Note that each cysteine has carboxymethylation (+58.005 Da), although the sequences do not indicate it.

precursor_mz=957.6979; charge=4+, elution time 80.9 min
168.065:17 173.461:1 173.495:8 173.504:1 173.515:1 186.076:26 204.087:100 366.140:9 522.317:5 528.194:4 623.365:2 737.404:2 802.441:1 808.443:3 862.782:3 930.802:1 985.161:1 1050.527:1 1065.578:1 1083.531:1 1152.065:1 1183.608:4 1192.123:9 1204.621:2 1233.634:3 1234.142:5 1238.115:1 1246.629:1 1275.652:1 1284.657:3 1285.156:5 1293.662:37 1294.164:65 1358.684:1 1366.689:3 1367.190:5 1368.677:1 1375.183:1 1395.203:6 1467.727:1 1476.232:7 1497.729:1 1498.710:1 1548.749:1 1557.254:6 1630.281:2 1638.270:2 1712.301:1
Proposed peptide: LGLGFNSISTVDN[+1444.5339]GSLANTPHLR
P(correct): 90%
Modifications: an N-glycan of composition HexNAc4Hex3Fuc1 on N13
Elemental formula: C159H259N35O73
Calculated monoisotopic mass: 3826.7630 Da
Precursor error: -0.1 ppm
Bond coverage: 8 of 22
Precursor neutral mass: 3826.762 Da
Interpreted peaks: HexNAc-2H2O (168.07); HexNAc-H2O (186.08); HexNAc (204.09); HexHexNAc (366.14); y4 (522.32); Hex2HexNAc (528.19); y5 (623.37); y6 (737.40); b8 (802.44); y7 (808.44); Y1+++ (862.78); y20++ (1050.53); y10 (1065.58); Y0++ (1192.12); b12 (1204.62); Y1++ (1293.66); Y1++ M+1 (1294.16); Y1+Fuc++ (1366.69); Y1+Fuc++ M+1 (1367.19); Y2++ (1395.20); Y3++ (1476.23); Y4++ (1557.25); Y5++ (1638.27)

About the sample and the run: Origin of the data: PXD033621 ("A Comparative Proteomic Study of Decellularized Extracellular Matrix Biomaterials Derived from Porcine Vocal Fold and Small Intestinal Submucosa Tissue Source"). Species of origin: Sus scrofa. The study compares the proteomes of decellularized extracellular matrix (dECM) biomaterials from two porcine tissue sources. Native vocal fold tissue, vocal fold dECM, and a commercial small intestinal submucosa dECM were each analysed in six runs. Sample details: material: small intestinal submucosa; treatment: decellularized (commercial). The peptides result from digestion with trypsin. Spectrometer: Orbitrap Fusion.